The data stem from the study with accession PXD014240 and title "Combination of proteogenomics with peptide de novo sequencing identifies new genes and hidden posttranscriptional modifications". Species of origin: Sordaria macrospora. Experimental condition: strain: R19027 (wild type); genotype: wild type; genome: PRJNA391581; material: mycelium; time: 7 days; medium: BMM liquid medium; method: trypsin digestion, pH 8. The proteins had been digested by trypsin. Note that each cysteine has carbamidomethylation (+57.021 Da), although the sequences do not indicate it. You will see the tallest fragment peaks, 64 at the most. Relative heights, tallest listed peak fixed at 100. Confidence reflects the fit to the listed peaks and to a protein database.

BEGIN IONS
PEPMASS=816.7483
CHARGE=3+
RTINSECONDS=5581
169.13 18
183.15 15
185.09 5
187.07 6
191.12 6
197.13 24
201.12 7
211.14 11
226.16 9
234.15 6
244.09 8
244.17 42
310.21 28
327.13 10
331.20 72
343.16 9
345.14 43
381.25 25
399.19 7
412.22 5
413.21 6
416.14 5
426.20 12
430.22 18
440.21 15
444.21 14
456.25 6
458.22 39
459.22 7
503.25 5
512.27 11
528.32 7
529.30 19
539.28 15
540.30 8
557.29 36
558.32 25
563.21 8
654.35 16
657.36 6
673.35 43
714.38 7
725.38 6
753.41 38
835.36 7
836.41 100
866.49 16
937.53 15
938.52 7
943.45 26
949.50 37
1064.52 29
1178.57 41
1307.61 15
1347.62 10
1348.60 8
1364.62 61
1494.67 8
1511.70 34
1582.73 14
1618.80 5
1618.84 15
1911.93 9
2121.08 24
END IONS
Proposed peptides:
  TGADIVPVLAFGENDLYDQVSPK: 99%
Mods: none; Calculated mass: 2447.2220 Da; Share of listed intensity explained: 75%; Bonds covered: 17 of 22; Protein's organism: Sordaria macrospora; Precursor neutral mass: 2447.223 Da
Identified fragments: 169.13 internal VP-CO; 185.09 internal SP; 187.07 internal AD; 197.13 internal VP; 226.16 y2-H2O; 244.09 internal EN; 244.17 y2; 310.21 internal IVP; 327.13 b4-H2O; 331.20 y3; 343.16 internal NDL; 345.14 b4; 381.25 internal PVLA; 412.22 internal QVSP; 440.21 b5-H2O; 458.22 b5; 528.32 internal PVLAF; 539.28 b6-H2O; 557.29 b6; 558.32 y5; 654.35 b7; 673.35 y6; 753.41 b8; 836.41 y7; 866.49 b9; 937.53 b10; 949.50 y8; 1064.52 y9; 1178.57 y10; 1307.61 y11; 1364.62 y12; 1494.67 y13-NH3; 1511.70 y13; 1582.73 y14